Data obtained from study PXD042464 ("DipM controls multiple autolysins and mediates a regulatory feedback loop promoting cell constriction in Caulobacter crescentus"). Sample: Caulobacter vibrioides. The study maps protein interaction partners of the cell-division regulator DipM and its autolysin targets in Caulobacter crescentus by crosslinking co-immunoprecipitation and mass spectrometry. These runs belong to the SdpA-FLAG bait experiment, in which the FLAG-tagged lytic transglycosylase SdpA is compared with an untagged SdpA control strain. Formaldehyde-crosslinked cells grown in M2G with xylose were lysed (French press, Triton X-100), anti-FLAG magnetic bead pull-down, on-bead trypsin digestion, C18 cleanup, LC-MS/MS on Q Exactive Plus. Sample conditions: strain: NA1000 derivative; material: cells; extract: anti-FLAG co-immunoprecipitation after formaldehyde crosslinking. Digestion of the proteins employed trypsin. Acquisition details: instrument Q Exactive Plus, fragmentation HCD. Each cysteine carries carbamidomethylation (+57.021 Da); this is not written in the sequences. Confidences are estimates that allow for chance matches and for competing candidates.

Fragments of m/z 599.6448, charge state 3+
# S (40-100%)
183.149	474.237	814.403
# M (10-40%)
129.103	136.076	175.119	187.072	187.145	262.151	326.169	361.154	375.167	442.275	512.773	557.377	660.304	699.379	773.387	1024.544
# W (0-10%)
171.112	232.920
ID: IM(ox)NVIGEPIDEQGPIR (highly likely)
Backbone bonds with an ion: 7 of 15
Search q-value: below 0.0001
Observed mass: 1795.913 Da
Residues whose order the peaks leave open: I1-N3, I5-E7, P8-I9, E11-Q12, G13-I15
Identified fragments: int. IG 171.112 | y1 175.119 | int. GE 187.072 | int. PID 326.169 | int. M(ox)NV 361.154 | b3 375.167 | y4 442.275 | b4 474.237 | y9++ 512.773 | y6 699.379 | b7 773.387 | y7 814.403 | y9 1024.544